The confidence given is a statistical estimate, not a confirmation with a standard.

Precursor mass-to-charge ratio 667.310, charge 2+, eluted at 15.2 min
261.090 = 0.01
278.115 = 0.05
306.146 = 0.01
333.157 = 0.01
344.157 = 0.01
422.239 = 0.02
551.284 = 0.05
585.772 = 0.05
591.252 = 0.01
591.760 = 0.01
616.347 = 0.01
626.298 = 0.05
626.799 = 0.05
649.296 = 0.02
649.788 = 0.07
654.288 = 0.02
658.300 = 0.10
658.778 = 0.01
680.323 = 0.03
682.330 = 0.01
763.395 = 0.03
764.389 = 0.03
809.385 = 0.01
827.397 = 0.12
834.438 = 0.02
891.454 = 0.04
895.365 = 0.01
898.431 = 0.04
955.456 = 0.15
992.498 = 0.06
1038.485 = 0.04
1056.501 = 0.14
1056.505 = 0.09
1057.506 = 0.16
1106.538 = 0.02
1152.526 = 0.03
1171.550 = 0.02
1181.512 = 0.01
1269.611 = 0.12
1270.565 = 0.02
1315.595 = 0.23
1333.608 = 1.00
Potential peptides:
- YNTGAFEEM[Oxidation]KK | 99%
Modified residues: oxidation on M9
Chemical formula: C58H88N14O20S
Theoretical neutral mass: 1332.6020 Da
Intensity explained: 66%
Backbone bonds with an ion: 8 of 10
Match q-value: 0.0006
Precursor neutral mass: 1332.605 Da
Stretches of unproven order: M9-K11
Peak labels: y3 422.239 | y4 551.284 | y5 680.323 | y6 827.397 | y7 898.431 | y8 955.456 | y9 1056.505 | y10^2+ 585.772 | b2 278.115 | b6 654.288 | y6-64 763.395 | y6-18 809.385 | y7-64 834.438 | y8-64 891.454 | y9-64 992.498 | y9-18 1038.485 | y10-18 1152.526 | b2-17 261.090 | p-18^2+ 658.300 | p 1333.608 | int NTGA 344.157

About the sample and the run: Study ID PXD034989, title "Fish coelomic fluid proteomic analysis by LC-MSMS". Conditions of this sample: organism: Oncorhynchus mykiss. The proteins underwent trypsin digestion. Spectrometer: timsTOF Pro.